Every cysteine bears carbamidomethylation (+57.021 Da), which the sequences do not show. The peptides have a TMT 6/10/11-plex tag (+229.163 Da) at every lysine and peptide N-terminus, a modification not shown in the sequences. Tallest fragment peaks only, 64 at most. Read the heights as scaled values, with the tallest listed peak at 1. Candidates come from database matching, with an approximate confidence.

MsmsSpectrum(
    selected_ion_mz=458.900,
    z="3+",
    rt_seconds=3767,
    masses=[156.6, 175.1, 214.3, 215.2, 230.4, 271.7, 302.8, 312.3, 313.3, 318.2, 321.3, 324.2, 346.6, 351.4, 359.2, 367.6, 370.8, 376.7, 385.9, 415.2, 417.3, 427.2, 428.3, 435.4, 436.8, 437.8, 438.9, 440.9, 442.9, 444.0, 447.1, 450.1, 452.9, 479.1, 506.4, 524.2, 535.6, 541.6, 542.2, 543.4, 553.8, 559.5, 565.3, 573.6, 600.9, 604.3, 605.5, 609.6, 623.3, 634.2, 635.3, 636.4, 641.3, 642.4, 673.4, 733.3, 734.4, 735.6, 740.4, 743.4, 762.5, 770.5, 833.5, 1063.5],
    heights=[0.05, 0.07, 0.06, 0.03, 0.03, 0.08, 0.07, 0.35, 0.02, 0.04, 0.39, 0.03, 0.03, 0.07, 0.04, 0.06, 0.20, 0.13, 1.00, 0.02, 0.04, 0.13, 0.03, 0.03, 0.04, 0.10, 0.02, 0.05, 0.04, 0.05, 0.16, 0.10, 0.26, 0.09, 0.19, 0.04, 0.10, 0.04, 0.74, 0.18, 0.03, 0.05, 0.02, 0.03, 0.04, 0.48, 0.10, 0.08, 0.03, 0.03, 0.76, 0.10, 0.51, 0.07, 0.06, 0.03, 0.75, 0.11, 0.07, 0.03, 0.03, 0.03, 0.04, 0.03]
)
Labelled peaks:
175.1 → y1 +R
312.3 → y2 +H
156.6 → y2++
427.2 → y3 +D
542.2 → y4 +D
271.7 → y4++
641.3 → y5 +V
321.3 → y5++
740.4 → y6 +V
370.8 → y6++
435.4 → y7++ +E
359.2 → b1 +E
506.4 → b2 +F
635.3 → b3 +E
734.4 → b4 +V
833.5 → b5 +V
417.3 → b5++
1063.5 → b7 +DD
600.9 → b8++ +H
623.3 → y5-H2O
452.9 → parent-H2O+++
428.3 → y3 iso1
543.4 → y4 iso1
636.4 → b3 iso1
642.4 → y5 iso1
735.6 → b4 iso1
ID: EFEVVDDHR
Confidence: very strong
Formula: C57[13C]4H92N15[15N]O20 | Theoretical neutral mass: 1373.6778 Da | Share of listed intensity explained: 61% | Bond coverage: 8 of 8 | Neutral mass: 1373.678 Da | Peptide ends: one end was not made by the enzyme

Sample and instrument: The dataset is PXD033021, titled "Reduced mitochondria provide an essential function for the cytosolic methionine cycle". In terms of species, the sample is from Paratrimastix pyriformis. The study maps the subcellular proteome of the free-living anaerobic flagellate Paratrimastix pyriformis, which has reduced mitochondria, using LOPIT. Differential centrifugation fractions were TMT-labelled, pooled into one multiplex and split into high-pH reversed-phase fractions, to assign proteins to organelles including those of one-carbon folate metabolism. Sample conditions: material: cells; tmt channels: differential centrifugation subcellular fractions (LOPIT). Proteins were cut into peptides with trypsin. The fragmentation method was CID, and the measurements were made on Orbitrap Fusion. MS2 resolution: low (0.5 m/z tolerance).